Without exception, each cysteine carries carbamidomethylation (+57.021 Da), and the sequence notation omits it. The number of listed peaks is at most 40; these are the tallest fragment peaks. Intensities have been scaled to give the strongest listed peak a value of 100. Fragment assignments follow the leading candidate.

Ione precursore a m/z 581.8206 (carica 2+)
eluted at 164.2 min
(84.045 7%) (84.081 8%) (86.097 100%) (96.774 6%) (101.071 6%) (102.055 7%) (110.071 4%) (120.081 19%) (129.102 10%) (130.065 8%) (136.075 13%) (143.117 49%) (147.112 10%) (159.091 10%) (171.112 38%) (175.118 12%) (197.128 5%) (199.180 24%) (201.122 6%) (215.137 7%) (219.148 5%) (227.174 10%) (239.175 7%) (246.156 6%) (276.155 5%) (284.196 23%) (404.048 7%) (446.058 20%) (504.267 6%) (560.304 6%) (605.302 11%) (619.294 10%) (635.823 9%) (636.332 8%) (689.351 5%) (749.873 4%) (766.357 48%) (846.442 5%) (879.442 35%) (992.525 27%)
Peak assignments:
y1 +K	147.112
y2 +E	276.155
y4 +EV	504.267
y5 +D	619.294
y6 +F	766.357
y7 +L	879.442
y8 +I	992.525
b2 +AV	171.112
b3 +I	284.196
y1-H2O	129.102
a2	143.117
internal IL-CO	199.180
internal IL	227.174
Imm-E-H2O	84.045
Imm-K-NH3	84.081
Imm-L/I	86.097
Imm-E	102.055
Imm-F	120.081
Candidate sequences:
1) AVILFDEVEK - very strong, 99%
Mods: none
Formula: C54H87N11O17
Explained intensity: 72%
Cleavages seen: 7 of 9
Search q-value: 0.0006
Observed mass: 1161.627 Da
Cleavage: one end was not made by the enzyme

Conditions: Proteins were cut into peptides with trypsin. Spectra from Q Exactive, fragmentation method HCD.